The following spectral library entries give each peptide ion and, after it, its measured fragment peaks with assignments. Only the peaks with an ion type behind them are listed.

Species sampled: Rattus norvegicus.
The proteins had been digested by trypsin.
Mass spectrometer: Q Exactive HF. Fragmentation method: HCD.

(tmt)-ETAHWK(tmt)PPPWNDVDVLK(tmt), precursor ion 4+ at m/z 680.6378
102.056=0.028 [E immonium]  110.072=0.086 [H immonium]
159.092=0.064 [W immonium]  187.108=0.048 [int. DV-CO]
215.103=0.036 [int. DV]  230.078=0.023 [int. ND]
230.171=0.244 [cleaved tag]  334.683=0.031 [b4 2+]
376.276=0.454 [y1]  404.570=0.066 [b6 3+]
436.921=0.059 [b7 3+]  460.267=0.032 [b2]
478.242=0.028 [int. PPPW]  489.361=0.420 [y2]
531.298=0.051 [b3]  544.342=0.035 [int. WK(tmt)]
588.430=0.179 [y3]  601.664=0.026 [b11 3+]
606.352=1.000 [b6 2+]  610.262=0.068 [int. PPWND]
640.007=0.121 [b12 3+]  654.879=0.064 [b7 2+]
668.355=0.100 [b4]  686.433=0.041 [y4-NH3]
703.458=0.409 [y4]  707.312=0.178 [int. PPPWND]
711.377=0.069 [b14 3+]  754.922=0.047 [y11 2+]
755.430=0.054 [y11 2+ isotope]  802.535=0.044 [y5]
854.440=0.044 [b5]  917.549=0.036 [y6]
959.505=0.082 [b12 2+]  1031.601=0.025 [y7]
1066.560=0.038 [b14 2+]  1211.696=0.061 [b6]
Assignment confidence: high

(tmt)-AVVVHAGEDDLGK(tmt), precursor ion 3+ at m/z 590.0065
110.072=1.000 [H immonium]  230.171=0.501 [cleaved tag]
273.212=0.049 [a1]  301.207=0.092 [b1]
368.240=0.286 [b5 2+]  376.276=0.158 [y1]
400.276=0.114 [b2]  403.759=0.078 [b6 2+]
433.298=0.360 [y2]  496.791=0.046 [b8 2+]
499.345=0.405 [b3]  546.382=0.229 [y3]
554.305=0.090 [b9 2+]  585.801=0.035 [y9 2+]
598.414=0.794 [b4]  611.817=0.139 [b10 2+]
661.409=0.127 [y4]  776.436=0.129 [y5]
905.478=0.047 [y6]  962.498=0.239 [y7]
1033.538=0.164 [y8]
Assignment confidence: high

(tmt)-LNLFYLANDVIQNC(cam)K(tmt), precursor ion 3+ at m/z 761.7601
120.081=0.319 [F immonium]  136.076=0.397 [Y immonium]
230.171=0.525 [cleaved tag]  301.114=0.220 [int. AND]
343.254=0.242 [b1]  376.276=1.000 [y1]
414.201=0.146 [int. LAND]  536.306=0.309 [y2]
570.382=0.195 [b3]  650.348=0.502 [y3]
717.451=0.472 [b4]  778.407=0.521 [y4]
880.516=0.786 [b5]  891.492=0.366 [y5]
993.594=0.313 [b6]  1064.627=0.190 [b7]
1293.698=0.183 [b9]
Assignment confidence: high